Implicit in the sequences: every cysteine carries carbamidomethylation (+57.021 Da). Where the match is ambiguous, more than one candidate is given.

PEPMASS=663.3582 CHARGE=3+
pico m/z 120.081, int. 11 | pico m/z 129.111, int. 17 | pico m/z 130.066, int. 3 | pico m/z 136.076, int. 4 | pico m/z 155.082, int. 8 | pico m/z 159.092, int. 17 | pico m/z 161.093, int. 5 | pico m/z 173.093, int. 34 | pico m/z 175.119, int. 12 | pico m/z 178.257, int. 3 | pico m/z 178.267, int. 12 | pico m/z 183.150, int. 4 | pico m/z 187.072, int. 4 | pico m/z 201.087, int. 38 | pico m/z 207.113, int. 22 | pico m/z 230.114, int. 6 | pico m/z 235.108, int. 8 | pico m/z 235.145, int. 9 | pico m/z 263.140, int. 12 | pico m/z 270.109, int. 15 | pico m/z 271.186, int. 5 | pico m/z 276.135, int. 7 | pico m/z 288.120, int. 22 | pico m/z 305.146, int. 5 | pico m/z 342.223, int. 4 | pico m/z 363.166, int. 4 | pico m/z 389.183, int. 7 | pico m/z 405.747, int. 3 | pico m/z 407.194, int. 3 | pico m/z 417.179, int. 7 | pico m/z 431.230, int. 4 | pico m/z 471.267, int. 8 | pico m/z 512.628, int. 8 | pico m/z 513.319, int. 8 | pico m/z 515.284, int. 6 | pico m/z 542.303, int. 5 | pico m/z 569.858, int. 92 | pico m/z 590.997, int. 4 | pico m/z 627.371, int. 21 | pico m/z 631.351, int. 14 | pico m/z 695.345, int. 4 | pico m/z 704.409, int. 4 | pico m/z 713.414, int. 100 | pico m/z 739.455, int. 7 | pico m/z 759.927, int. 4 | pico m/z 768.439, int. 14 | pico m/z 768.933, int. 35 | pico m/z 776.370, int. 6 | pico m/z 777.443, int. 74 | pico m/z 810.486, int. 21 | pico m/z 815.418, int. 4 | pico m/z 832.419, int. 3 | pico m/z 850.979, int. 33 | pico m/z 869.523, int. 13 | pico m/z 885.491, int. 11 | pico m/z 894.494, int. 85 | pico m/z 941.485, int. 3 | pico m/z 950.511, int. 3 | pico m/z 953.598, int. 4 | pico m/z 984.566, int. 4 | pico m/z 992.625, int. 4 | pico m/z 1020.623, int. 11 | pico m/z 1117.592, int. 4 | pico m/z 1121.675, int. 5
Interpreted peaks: 120.081 [immonium F], 173.093 [a2], 175.119 [y1], 187.072 [int AD], 201.087 [b2], 207.113 [int SF-CO], 230.114 [int QT], 235.108 [int SF], 270.109 [b3-H2O], 276.135 [int FQ], 288.120 [b3], 363.166 [int SFQ], 417.179 [b4-H2O], 513.319 [y9 2+], 569.858 [y10 2+], 627.371 [y11 2+], 704.409 [y13-H2O 2+], 713.414 [y13 2+], 768.439 [y14-H2O 2+], 768.933 [y14-NH3 2+], 777.443 [y14 2+], 850.979 [y15 2+], 869.523 [y8], 885.491 [y16-H2O 2+], 894.494 [y16 2+], 950.511 [y17-NH3 2+], 1121.675 [y10-NH3]
Peptide: AESFQTADIRPQVSGIIR - high, 99%
Mods: none | Chemical formula: C86H142N26O28 | Calculated monoisotopic mass: 1987.0487 Da | Intensity explained: 74% | Backbone bonds with an ion: 9 of 17 | From protein: Probable protein secretion protein, HlyD family (RHE_CH03411, Q2K4R8) | Position in protein: 63-80 | Taxon: Rhizobium etli | Neutral mass: 1987.053 Da | Stretches of unproven order: A1-E2, T6-A7, P11-I17

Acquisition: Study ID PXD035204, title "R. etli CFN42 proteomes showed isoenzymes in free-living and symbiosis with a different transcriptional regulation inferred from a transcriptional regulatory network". Biological source: Rhizobium etli CFN 42. Sample conditions: strain: CFN42; material: free-living cells; setting: free-living culture; time: 6 h growth; medium: minimal medium with ammonium chloride and succinate. Digestion: trypsin. Instrument: LTQ, HCD.